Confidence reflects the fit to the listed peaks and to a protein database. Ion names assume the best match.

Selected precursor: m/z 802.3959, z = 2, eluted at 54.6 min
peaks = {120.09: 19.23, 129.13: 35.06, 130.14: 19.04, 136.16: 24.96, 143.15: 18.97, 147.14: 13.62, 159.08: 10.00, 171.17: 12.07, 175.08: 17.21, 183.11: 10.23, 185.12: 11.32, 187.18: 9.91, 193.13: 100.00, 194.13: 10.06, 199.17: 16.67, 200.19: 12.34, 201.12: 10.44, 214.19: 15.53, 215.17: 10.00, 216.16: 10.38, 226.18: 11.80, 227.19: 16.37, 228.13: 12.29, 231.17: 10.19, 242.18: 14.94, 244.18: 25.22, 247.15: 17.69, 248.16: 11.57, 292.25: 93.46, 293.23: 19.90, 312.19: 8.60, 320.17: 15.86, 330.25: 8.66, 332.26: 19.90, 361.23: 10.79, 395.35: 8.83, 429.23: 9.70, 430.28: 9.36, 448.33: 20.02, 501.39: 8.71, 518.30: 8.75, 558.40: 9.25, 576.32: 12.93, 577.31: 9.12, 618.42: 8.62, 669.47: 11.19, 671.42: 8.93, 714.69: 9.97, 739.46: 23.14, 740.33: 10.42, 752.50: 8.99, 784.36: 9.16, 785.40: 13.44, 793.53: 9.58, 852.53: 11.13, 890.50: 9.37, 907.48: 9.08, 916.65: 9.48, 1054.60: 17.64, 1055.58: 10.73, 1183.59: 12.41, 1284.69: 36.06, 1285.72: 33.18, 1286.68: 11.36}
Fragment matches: 129.13 y1-H2O+ | 136.16 Y immonium | 147.14 y1+ | 193.13 a1+ | 231.17 y2-NH3+ | 248.16 y2+ | 292.25 a2+ | 320.17 b2+ | 361.23 y3+ | 448.33 y4+ | 558.40 y5-H2O+ | 576.32 y5+ | 739.46 y6+ | 740.33 y6+ 13C | 752.50 b6+ | 793.53 precursor-H2O++ | 852.53 y7+ | 1054.60 y9+ | 1055.58 y9+ 13C | 1183.59 y10+ | 1284.69 y11+ | 1285.72 y11+ 13C
Sequences that fit: {"(+57.02)-YVTESDLYQSLTK": "moderate"}

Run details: Sample organism: Exaiptasia diaphana. Sample details: material: host tissue fraction (symbionts removed). Cleaved with trypsin. The instrument was Orbitrap Fusion Lumos, and the fragmentation method was HCD. Expect fragment mass errors of up to 0.5 m/z.